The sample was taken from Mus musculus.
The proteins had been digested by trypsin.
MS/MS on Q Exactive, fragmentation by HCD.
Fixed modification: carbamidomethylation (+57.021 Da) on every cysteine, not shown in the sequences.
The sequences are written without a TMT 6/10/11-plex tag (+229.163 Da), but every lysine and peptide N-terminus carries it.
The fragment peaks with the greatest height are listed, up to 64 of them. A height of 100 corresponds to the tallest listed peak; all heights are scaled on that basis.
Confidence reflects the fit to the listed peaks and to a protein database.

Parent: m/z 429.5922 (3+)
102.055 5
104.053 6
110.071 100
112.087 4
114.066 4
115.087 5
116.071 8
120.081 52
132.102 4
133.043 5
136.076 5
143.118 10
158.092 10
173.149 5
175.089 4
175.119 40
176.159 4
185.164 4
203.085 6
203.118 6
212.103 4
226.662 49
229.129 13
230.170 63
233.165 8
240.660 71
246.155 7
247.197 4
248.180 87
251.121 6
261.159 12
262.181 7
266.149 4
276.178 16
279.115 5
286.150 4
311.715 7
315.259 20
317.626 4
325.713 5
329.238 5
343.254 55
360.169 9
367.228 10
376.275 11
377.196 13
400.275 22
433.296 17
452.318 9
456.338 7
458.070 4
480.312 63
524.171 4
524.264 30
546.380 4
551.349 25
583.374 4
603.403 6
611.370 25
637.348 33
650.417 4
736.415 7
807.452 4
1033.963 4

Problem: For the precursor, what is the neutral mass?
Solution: Subtract 1.00728 from the m/z and multiply the result by 3: 1285.755 Da.

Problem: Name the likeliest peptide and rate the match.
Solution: {"LHAVLFMAR": 0.99}

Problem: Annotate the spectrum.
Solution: imm(M) 104.053, imm(H) 110.071, imm(R-NH3) 112.087, imm(F) 120.081, y1-NH3+ 158.092, internal MA-CO 175.089, y1+ 175.119, internal MA 203.085, y2-NH3+ 229.129, intact tag 230.170, internal LF-CO 233.165, b2++ 240.660, y2+ 246.155, internal FM-CO 251.121, internal LF 261.159, b3++ 276.178, internal FM 279.115, a1+ 315.259, b4++ 325.713, b1+ 343.254, y3-NH3+ 360.169, y3+ 377.196, a2+ 452.318, b2+ 480.312, y4+ 524.264, b3+ 551.349, y5+ 637.348, b4+ 650.417, y6+ 736.415, y7+ 807.452

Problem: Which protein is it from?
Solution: Conserved oligomeric Golgi complex subunit 1 (Cog1, Q9Z160), residues 606 to 614 (not unique: other genes encoding it, 1).

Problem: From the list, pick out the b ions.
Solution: b1, b2, b3 and b4.